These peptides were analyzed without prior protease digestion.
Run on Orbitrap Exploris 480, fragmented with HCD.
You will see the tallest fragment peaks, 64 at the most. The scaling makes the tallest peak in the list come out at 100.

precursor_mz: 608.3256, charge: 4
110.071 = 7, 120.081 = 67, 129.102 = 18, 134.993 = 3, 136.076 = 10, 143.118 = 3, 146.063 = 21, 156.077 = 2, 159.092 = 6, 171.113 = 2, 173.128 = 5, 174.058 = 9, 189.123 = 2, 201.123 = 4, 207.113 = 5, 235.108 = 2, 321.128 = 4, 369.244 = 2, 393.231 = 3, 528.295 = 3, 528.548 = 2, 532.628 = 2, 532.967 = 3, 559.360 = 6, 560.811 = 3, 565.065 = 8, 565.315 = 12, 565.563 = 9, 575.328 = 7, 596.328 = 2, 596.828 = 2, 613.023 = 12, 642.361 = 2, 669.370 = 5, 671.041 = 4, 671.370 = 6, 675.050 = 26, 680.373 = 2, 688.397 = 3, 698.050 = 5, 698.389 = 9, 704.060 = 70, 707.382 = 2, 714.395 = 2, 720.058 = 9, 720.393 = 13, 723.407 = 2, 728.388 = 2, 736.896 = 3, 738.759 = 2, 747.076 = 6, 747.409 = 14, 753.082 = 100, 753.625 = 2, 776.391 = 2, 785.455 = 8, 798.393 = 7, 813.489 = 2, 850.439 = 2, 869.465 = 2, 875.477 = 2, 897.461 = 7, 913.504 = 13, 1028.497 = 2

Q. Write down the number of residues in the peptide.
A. 21 residues.

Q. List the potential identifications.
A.
* (ac)-MFSWLKRGGARGQQPEAIRTV 0.99

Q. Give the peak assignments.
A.
mz,ion
559.360,y5
688.397,y6
785.455,y7
393.231,y7++
913.504,y8
720.393,y14++
532.628,y15+++
575.328,y16+++
613.023,y17+++
675.050,y18+++
704.060,y19+++
528.295,y19++++
753.082,y20+++
565.065,y20++++
174.058,b1
321.128,b2
201.123,y2-H2O
671.370,y6-NH3
146.063,a1
207.113,int FS-CO
235.108,int FS
120.081,imm(F)
159.092,imm(W)
528.548,y19++++ isotope
532.967,y15+++ isotope
565.315,y20++++ isotope
565.563,y20++++ 2nd isotope